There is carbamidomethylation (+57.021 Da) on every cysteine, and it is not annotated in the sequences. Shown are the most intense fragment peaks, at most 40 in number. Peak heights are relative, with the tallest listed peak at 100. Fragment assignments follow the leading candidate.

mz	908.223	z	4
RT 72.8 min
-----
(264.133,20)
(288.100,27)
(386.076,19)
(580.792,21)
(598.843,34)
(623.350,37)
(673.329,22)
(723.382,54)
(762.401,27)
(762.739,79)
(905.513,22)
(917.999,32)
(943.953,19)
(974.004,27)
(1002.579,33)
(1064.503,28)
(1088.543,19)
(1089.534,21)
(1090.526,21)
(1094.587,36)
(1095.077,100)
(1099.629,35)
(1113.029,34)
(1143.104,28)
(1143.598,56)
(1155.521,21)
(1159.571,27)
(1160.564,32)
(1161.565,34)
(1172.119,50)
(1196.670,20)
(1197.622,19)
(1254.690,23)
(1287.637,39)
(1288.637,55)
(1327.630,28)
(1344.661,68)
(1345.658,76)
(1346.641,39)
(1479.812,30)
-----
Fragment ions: [(1345.658, "b14"), (1143.598, "y23²⁺ iso1"), (1288.637, "b13"), (723.382, "b7"), (623.350, "y6"), (1094.587, "y22²⁺"), (1099.629, "y11"), (598.843, "y12²⁺"), (1161.565, "b12 iso1"), (1002.579, "y10"), (917.999, "y19²⁺"), (1160.564, "b12"), (1327.630, "b14-H2O"), (1143.104, "y23²⁺"), (762.401, "y23³⁺"), (673.329, "b14²⁺"), (905.513, "y9"), (580.792, "b12²⁺"), (1089.534, "b11"), (1196.670, "y12")]
Plausible peptides:
- KPQGPQSPPGN[Deamidated]AQGPPQQGGNKPQGPPPPGKPQGPPK [very low]
- KPQGPQSPPGNAQGPPQQGGNKPQGPPPPGKPQGPPK with an M+1 precursor [very low]
- KPQGPQSPPGNAQGPPQQ[Deamidated]GGNKPQGPPPPGKPQGPPK [very low]
- KPQGPQSPPGNAQGPPQ[Deamidated]QGGNKPQGPPPPGKPQGPPK [very low]

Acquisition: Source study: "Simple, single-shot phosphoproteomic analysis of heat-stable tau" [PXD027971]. Species listed for the study: Macaca mulatta and Rattus norvegicus. Experimental condition: material: dorsolateral prefrontal cortex; time: 19.5 years of age; age group: aged, low tau phosphorylation; extract: heat-stable fraction, TiO2 phosphopeptide enrichment. The protease here was trypsin. Recorded on Q Exactive.